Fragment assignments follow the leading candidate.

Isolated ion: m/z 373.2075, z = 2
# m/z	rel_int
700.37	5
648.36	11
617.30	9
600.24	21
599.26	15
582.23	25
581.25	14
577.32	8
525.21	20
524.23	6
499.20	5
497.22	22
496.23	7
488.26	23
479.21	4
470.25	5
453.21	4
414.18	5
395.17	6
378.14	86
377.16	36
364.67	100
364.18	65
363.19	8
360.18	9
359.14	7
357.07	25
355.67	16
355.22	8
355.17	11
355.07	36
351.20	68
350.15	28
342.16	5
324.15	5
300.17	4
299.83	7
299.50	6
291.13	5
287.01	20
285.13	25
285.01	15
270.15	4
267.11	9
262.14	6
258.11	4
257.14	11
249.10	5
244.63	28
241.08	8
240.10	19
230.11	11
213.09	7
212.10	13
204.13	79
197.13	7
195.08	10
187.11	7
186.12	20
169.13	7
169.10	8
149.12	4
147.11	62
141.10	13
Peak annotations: y1 at 147.11; y2 at 262.14; y3 at 363.19; y5 at 577.32; y6 at 648.36; b2 at 169.10; b3 at 270.15; a2 at 141.10
Call: PATITDK 75%; alternatively something else 25%
Precursor neutral mass: 744.400 Da

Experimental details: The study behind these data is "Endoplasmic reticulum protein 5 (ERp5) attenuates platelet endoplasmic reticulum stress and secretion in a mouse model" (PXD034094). Species of origin: Mus musculus. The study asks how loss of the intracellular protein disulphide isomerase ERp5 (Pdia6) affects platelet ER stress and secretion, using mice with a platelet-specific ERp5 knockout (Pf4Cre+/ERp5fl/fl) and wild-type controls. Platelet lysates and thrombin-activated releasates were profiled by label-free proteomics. Protease for the digest: trypsin. Fragmentation: HCD; instrument: Q Exactive HF.